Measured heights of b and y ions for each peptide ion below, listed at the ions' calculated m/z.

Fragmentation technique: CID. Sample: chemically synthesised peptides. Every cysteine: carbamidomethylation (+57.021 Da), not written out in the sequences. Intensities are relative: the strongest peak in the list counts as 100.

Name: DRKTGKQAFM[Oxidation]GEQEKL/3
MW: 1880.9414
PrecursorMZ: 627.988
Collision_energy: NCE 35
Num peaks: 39
195.123 1 y3^2
251.143 1 b4^2
259.153 1 y4^2
260.197 3 y2
272.135 1 b2
343.701 3 b6^2
352.185 1 y6^2
389.239 1 y3
400.230 1 b3
407.730 2 b7^2
425.702 1 y7^2
443.249 4 b8^2
499.237 3 y8^2
501.278 1 b4
516.783 8 b9^2
517.298 8 y4
558.299 4 b5
590.301 39 b10^2
598.784 2 y10^2
618.811 100 b11^2
646.341 1 y5
662.832 1 y11^2
683.333 9 b12^2
686.394 5 b6
691.343 1 y12^2
703.362 4 y6
741.867 1 y13^2
747.362 13 b13^2
805.914 3 y14^2
811.883 48 b14^2
814.453 2 b7
850.398 3 y7
875.931 6 b15^2
885.490 1 b8
997.466 2 y8
1032.558 1 b9
1068.503 2 y9
1179.594 1 b10
1196.562 1 y10

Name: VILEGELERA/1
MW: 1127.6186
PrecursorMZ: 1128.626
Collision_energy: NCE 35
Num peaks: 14
326.244 1 b3
375.199 1 y3
455.286 2 b4
488.283 21 y4
512.308 1 b5
617.325 2 y5
641.350 10 b6
674.347 100 y6
754.435 5 b7
803.389 4 y7
883.477 7 b8
916.473 5 y8
1029.557 2 y9
1039.578 45 b9

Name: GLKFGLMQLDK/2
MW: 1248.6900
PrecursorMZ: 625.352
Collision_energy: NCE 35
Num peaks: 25
252.152 1 b5^2
262.140 5 y2
299.208 5 b3
374.207 1 y6^2
374.215 1 b7^2
375.224 6 y3
402.718 1 y7^2
438.244 1 b8^2
446.276 31 b4
476.252 1 y8^2
503.282 11 y4
503.298 11 b5
540.299 85 y9^2
552.299 1 b10^2
596.842 7 y10^2
616.382 25 b6
634.323 13 y5
747.407 17 y6
747.422 17 b7
804.428 73 y7
875.481 4 b8
951.497 100 y8
988.565 7 b9
1079.592 7 y9
1103.592 14 b10

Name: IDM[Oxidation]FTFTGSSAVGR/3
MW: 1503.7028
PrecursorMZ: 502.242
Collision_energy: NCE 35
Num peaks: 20
166.108 2 y3^2
175.119 39 y1
229.118 11 b2
232.140 3 y2
245.143 6 y5^2
317.169 18 y7^2
331.209 5 y3
367.693 38 y8^2
376.154 22 b3
402.246 13 y4
441.227 8 y9^2
523.222 4 b4
576.310 15 y6
624.270 34 b5
633.331 100 y7
696.317 3 y13^2
734.379 26 y8
771.338 24 b6
872.386 15 b7
881.448 1 y9

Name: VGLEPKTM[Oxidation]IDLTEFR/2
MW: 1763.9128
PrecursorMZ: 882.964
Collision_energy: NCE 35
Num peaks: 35
270.181 3 b3
322.187 16 y2
363.213 1 b7^2
399.224 7 b4
451.230 5 y3
493.273 4 b9^2
496.277 5 b5
550.786 5 b10^2
552.278 6 y4
571.282 4 y9^2
607.328 3 b11^2
624.372 9 b6
635.329 7 y10^2
665.362 57 y5
683.855 100 y11^2
722.374 2 b13^2
725.419 14 b7
748.377 6 y12^2
780.389 19 y6
804.919 12 y13^2
833.429 19 y14^2
872.455 4 b8
893.473 10 y7
985.539 4 b9
1040.508 12 y8
1100.566 33 b10
1141.556 29 y9
1213.650 7 b11
1269.651 4 y10
1314.697 3 b12
1366.703 58 y11
1443.740 9 b13
1495.746 2 y12
1590.808 4 b14
1608.830 2 y13

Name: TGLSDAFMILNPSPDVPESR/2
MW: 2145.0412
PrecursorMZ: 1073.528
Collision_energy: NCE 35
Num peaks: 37
359.193 1 b4
474.219 2 b5
488.246 31 y4
545.257 1 b6
549.265 1 y10^2
587.315 8 y5
662.349 1 y12^2
692.325 2 b7
702.342 1 y6
799.394 25 y7
801.403 1 y14^2
823.365 6 b8
836.922 1 y15^2
886.427 6 y8
936.450 17 b9
937.951 8 y17^2
983.479 100 y9
994.493 1 y18^2
1023.004 1 y19^2
1049.534 24 b10
1097.522 46 y10
1163.577 35 b11
1210.606 24 y11
1260.629 2 b12
1323.690 10 y12
1347.661 10 b13
1444.714 1 b14
1454.731 8 y13
1559.741 3 b15
1601.799 2 y14
1658.809 35 b16
1672.836 1 y15
1755.862 1 b17
1787.863 1 y16
1874.895 1 y17
1884.905 1 b18
1971.937 1 b19

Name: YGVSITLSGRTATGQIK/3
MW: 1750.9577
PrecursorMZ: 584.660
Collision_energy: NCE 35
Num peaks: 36
221.092 13 b2
223.142 1 y4^2
260.197 1 y2
273.666 1 y5^2
309.184 1 y6^2
320.160 11 b3
388.255 1 y3
407.193 4 b4
445.277 1 y4
466.270 12 y9^2
509.786 17 y10^2
517.785 3 b10^2
520.277 10 b5
546.325 7 y5
566.328 26 y11^2
568.309 6 b11^2
603.828 3 b12^2
616.852 86 y12^2
617.362 86 y6
621.324 2 b6
654.351 2 b13^2
673.394 39 y13^2
682.862 1 b14^2
716.910 100 y14^2
718.409 10 y7
734.408 2 b7
766.444 54 y15^2
794.954 42 y16^2
803.433 6 b16^2
821.440 2 b8
874.510 1 y8
878.462 1 b9
931.532 1 y9
1018.564 1 y10
1131.648 1 y11
1307.695 1 b13

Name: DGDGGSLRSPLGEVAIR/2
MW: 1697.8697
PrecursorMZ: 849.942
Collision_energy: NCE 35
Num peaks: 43
288.083 1 b3
288.203 1 y2
345.104 1 b4
359.240 1 y3
402.126 1 b5
423.191 1 b9^2
458.309 6 y4
471.274 1 y9^2
489.158 1 b6
528.259 1 b11^2
549.325 1 y10^2
556.770 1 b12^2
587.351 1 y5
602.242 1 b7
605.867 1 y11^2
621.291 1 b13^2
644.373 2 y6
649.383 1 y12^2
670.826 1 b14^2
677.894 1 y13^2
706.344 100 b15^2
706.404 100 y14^2
757.457 2 y7
758.343 3 b8
762.886 1 b16^2
763.918 2 y15^2
792.429 60 y16^2
854.509 4 y8
941.541 9 y9
942.428 3 b10
1055.512 1 b11
1097.643 1 y10
1112.533 1 b12
1210.727 1 y11
1241.576 5 b13
1297.759 1 y12
1340.644 1 b14
1354.780 1 y13
1411.681 2 b15
1411.802 2 y14
1524.765 2 b16
1526.828 1 y15
1583.850 1 y16

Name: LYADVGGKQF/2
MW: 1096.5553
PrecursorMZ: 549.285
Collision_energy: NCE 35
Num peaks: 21
166.086 8 y1
277.155 47 b2
294.145 9 y2
318.179 1 y6^2
348.192 13 b3
411.211 8 y8^2
422.240 9 y3
463.219 25 b4
466.745 24 b9^2
479.261 18 y4
492.743 7 y9^2
536.283 100 y5
562.287 29 b5
619.309 14 b6
635.351 32 y6
676.330 7 b7
750.378 32 y7
804.425 34 b8
821.415 92 y8
932.484 31 b9
984.479 4 y9

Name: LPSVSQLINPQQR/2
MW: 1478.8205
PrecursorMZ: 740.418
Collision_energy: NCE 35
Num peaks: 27
211.144 1 b2
298.176 2 b3
303.178 3 y2
378.212 1 y6^2
397.245 6 b4
431.236 2 y3
484.277 4 b5
528.289 88 y4
542.299 1 y9^2
591.833 1 y10^2
612.335 11 b6
635.349 2 y11^2
642.332 100 y5
683.875 30 y12^2
725.419 22 b7
755.416 59 y6
838.503 30 b8
868.500 30 y7
952.546 35 b9
996.559 18 y8
1049.599 2 b10
1083.591 40 y9
1177.658 3 b11
1182.659 6 y10
1269.691 10 y11
1305.716 4 b12
1366.744 1 y12

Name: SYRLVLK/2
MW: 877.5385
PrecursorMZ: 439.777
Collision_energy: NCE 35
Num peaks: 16
147.113 15 y1
236.678 1 y4^2
251.103 1 b2
260.197 14 y2
310.182 2 b5^2
314.729 1 y5^2
359.265 2 y3
366.724 1 b6^2
396.261 2 y6^2
407.204 5 b3
472.349 3 y4
520.288 4 b4
619.356 49 b5
628.450 5 y5
732.440 100 b6
791.514 1 y6

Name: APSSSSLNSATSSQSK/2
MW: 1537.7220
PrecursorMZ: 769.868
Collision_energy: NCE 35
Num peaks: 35
234.145 5 y2
256.129 4 b3
343.161 4 b4
362.203 5 y3
398.196 1 y8^2
430.193 5 b5
449.235 17 y4
455.217 1 y9^2
511.759 1 y10^2
517.225 4 b6
536.267 36 y5
555.275 1 y11^2
598.791 1 y12^2
630.309 12 b7
637.315 48 y6
642.307 1 y13^2
685.823 4 y14^2
708.352 38 y7
734.350 62 y15^2
744.352 21 b8
795.384 60 y8
831.384 8 b9
902.421 8 b10
909.427 100 y9
1003.469 8 b11
1022.511 37 y10
1090.501 3 b12
1109.543 49 y11
1177.533 2 b13
1196.575 28 y12
1283.607 19 y13
1305.592 7 b14
1370.639 22 y14
1392.624 2 b15
1467.692 1 y15

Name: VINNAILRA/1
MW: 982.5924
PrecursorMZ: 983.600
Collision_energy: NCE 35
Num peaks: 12
327.203 4 b3
359.240 6 y3
441.246 6 b4
472.324 5 y4
512.283 57 b5
543.361 14 y5
625.367 25 b6
657.404 11 y6
738.451 3 b7
771.447 13 y7
884.531 2 y8
894.552 100 b8

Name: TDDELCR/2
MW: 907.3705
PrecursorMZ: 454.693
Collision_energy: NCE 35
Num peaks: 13
175.119 21 y1
217.082 39 b2
289.142 8 y4^2
332.109 22 b3
335.150 26 y2
404.169 12 y6^2
448.234 69 y3
461.151 7 b4
574.235 13 b5
577.276 24 y4
692.303 100 y5
734.266 15 b6
807.330 5 y6